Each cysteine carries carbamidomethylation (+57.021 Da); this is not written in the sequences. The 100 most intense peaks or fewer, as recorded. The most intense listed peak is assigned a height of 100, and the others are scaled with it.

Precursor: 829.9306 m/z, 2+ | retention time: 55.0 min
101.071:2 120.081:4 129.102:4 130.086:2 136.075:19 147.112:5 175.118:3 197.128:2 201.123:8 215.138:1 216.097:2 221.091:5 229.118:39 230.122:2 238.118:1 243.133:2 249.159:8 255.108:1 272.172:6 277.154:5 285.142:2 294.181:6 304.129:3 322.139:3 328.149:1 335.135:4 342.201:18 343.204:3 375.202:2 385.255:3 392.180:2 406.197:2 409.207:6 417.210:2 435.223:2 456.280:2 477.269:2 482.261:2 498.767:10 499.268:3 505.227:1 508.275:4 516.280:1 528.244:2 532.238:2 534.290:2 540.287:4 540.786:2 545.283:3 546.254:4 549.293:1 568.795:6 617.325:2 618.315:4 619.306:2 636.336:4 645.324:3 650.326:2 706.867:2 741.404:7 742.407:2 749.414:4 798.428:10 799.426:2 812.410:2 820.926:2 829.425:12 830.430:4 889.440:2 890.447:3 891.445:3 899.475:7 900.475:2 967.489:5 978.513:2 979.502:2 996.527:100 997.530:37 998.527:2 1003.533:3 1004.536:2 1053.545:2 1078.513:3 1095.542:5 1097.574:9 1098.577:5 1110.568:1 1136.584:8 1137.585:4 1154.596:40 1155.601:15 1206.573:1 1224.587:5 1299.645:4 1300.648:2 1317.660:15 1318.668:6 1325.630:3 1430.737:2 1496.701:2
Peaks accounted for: y9 at 996.527 | y11 at 1154.596 | b2 at 229.118 | y9 isotope at 997.530 | imm. Y at 136.075 | b3 at 342.201 | y11 isotope at 1155.601 | y12 at 1317.660 | y9^2+ at 498.767 | y7 at 798.428 | y10 at 1097.574 | y11-H2O at 1136.584 | a2 at 201.123 | int LY-CO at 249.159 | y6 at 741.404 | y8 at 899.475 | y2 at 272.172 | y11-H2O^2+ at 568.795 | y12 isotope at 1318.668 | int LY at 277.154 | int YG at 221.091 | y10 isotope at 1098.577 | y11-H2O isotope at 1137.585 | y10-H2O^2+ at 540.287 | y12-H2O at 1299.645 | y1 at 175.118 | b6-H2O at 645.324 | y4 at 545.283 | int YGT at 322.139 | int YGT-H2O at 304.129 | y9^2+ isotope at 499.268 | y3 at 385.255 | b3 isotope at 343.204 | y9-H2O at 978.513 | y7 isotope at 799.426 | y13 at 1430.737 | y12-H2O^2+ at 650.326 | precursor-H2O^2+ at 820.926 | y9-NH3 at 979.502 | y13-H2O^2+ at 706.867 | int ELY at 406.197 | b2 isotope at 230.122 | y10-H2O^2+ isotope at 540.786 | int LYGT at 435.223 | y8 isotope at 900.475 | int EL at 243.133 | y6 isotope at 742.407 | int PV at 197.128 | y12-H2O isotope at 1300.648 | y9 2nd isotope at 998.527 | int EL-CO at 215.138 | y10^2+ at 549.293
Assignment: VELYGTPTGPVCLPR
Chance of being right: 99%
Bonds covered: 12 of 14
Source protein: Amine oxidase (LOC116308554, A0A6P8JAX2)
Position in protein: 392-406

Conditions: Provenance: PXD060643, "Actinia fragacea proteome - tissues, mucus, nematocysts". The biological material was derived from Actinia fragacea. Sample conditions: extract: SDT buffer protein extract, trypsin digest. The proteins were cleaved with trypsin. Measured on Q Exactive HF.